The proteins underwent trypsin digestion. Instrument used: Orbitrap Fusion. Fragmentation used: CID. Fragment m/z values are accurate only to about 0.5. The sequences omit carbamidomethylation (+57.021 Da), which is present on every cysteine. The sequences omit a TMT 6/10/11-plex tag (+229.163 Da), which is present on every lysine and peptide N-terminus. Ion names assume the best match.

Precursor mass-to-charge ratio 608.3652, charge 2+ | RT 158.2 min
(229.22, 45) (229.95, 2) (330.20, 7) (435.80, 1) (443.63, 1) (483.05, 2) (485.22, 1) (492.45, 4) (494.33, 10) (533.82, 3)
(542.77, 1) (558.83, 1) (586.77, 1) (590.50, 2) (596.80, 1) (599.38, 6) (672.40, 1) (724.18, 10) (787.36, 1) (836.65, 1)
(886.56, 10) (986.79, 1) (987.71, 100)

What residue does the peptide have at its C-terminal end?
L/I = leucine or isoleucine.

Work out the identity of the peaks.
ion	m/z
b7	987.71
y2	229.22
b6	886.56
y3	330.20
prec-H2O^2	599.38
b4	672.40

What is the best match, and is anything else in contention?
VVLMDVTPL 99%